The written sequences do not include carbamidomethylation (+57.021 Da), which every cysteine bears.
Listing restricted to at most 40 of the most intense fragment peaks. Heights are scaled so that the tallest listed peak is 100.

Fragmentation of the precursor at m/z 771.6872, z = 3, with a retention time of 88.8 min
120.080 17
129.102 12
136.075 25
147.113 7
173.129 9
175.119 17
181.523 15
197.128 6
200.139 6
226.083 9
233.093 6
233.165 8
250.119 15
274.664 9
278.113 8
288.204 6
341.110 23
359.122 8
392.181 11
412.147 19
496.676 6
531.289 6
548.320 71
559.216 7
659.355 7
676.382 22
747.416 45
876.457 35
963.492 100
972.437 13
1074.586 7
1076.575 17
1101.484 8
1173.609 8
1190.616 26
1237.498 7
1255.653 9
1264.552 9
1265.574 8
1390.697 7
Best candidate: ENDAFDCASLNLSEAQPYLR
Confidence in the match: 99%
Mods: only the fixed ones | Formula: C98H149N27O36S | Mass error: +0.8 ppm | Share of listed intensity explained: 72% | Backbone bonds with an ion: 10 of 19 | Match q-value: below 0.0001 | Protein: Cysteine repeat modular protein B (TGRH88_015880, A0A7J6KC99) | Position in protein: 4357-4376 | Species: Toxoplasma gondii | Neutral mass: 2312.040 Da | Order taken from the database: E1-D3, A4-L10, P17-Y18
Marked peaks:
120.080 17 F immonium
129.102 12 none
136.075 25 Y immonium
147.113 7 none
173.129 9 none
175.119 17 y1
181.523 15 none
197.128 6 none
200.139 6 none
226.083 9 b2-H2O
233.093 6 none
233.165 8 none
250.119 15 none
274.664 9 y4^2+
278.113 8 none
288.204 6 y2
341.110 23 b3-H2O
359.122 8 b3
392.181 11 none
412.147 19 b4-H2O
496.676 6 none
531.289 6 y4-NH3
548.320 71 y4
559.216 7 b5-H2O
659.355 7 y5-NH3
676.382 22 y5
747.416 45 y6
876.457 35 y7
963.492 100 y8
972.437 13 none
1074.586 7 none
1076.575 17 y9
1101.484 8 none
1173.609 8 none
1190.616 26 y10
1237.498 7 none
1255.653 9 none
1264.552 9 none
1265.574 8 none
1390.697 7 none

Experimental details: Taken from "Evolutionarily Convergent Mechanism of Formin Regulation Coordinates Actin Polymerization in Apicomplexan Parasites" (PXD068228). Source organism: Toxoplasma gondii ME49. The sample: strain: ME49; extract: in-gel tryptic digest. Digestion enzyme: trypsin. Tandem mass spectra were obtained on Orbitrap Eclipse.